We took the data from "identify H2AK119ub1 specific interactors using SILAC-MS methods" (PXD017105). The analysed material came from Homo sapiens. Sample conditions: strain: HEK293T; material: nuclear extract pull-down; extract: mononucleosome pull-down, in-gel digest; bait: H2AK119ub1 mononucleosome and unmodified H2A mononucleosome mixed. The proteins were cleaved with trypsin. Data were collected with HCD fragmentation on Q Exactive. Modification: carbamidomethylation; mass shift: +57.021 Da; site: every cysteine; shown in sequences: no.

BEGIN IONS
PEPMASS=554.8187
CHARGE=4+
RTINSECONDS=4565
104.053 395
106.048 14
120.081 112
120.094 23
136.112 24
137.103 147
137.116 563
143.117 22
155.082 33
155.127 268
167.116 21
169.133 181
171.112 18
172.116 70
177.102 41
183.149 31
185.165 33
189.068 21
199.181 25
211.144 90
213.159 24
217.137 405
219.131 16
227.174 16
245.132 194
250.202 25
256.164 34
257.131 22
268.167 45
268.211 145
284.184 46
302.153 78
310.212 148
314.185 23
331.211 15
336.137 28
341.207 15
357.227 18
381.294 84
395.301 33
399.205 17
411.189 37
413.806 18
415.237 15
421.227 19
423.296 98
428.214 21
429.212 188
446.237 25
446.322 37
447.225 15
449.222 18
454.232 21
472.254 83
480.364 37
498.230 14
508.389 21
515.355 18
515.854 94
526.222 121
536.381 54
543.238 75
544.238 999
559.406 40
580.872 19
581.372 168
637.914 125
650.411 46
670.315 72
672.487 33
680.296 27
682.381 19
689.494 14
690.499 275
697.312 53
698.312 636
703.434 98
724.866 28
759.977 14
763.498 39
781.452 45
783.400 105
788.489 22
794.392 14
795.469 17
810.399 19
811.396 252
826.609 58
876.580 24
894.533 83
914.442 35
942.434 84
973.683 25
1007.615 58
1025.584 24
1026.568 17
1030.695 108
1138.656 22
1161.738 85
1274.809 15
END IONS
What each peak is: y1 +K[+8.0142] 155.13 | y2 +L 268.21 | y3 +L 381.29 | y4 +V 480.36 | y6 +PL 690.50 | y7 +K[+8.0142] 826.61 | y7++ 413.81 | y8 +F 973.68 | y9 +G 1030.70 | y9++ 515.85 | y10 +M 1161.74 | y10++ 581.37 | y11++ +L 637.91 | y12++ +M 703.43 | y13++ +L 759.98 | y14++ +G 788.49 | y16++ +DP 894.53 | b2 +R[+10.0083]F 314.19 | b3 +D 429.21 | b4 +D 544.24 | b6 +PG 698.31 | b7 +L 811.40 | b8 +M 942.43 | y1-H2O 137.12 | y2-H2O 250.20 | b4-H2O 526.22 | b6-H2O 680.30 | a6 670.32 | a7 783.40 | a8 914.44 | internal GL-CO 143.12 | internal PG 155.08 | internal GL 171.11 | internal PL-CO 183.15 | internal LV-CO 185.17 | internal MG 189.07 | internal LL-CO 199.18 | internal PL 211.14 | internal LV 213.16 | internal LM-CO 217.14 | internal LL 227.17 | internal LM 245.13 | internal PGL 268.17 | internal FK[+8.0142] 284.18 | internal GLM 302.15 | internal PLV 310.21 | internal MGF 336.14 | internal GFK[+8.0142] 341.21 | internal PGLM 399.21 | internal GLML 415.24 | internal PLVL 423.30 | internal K[+8.0142]PLV 446.32 | internal LMGF 449.22 | internal PLVLL 536.38 | imm(M) 104.05 | imm(F) 120.08
Top candidate: R[+10.0083]FDDPGLMLMGFK[+8.0142]PLVLLK[+8.0142]
Match confidence: firm
Runners-up: none
Modified residues: a heavy SILAC label on R1, a heavy SILAC label on K13 and a heavy SILAC label on K19 | Molecular formula: C85[13C]18H168N16[15N]8O24S2 | Theoretical neutral mass: 2215.2471 Da | Bond coverage: 16 of 18 | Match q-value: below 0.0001 | Protein: X-ray repair cross-complementing protein 6 (XRCC6, P12956) | Stretches of unproven order: R1-F2, P14-L15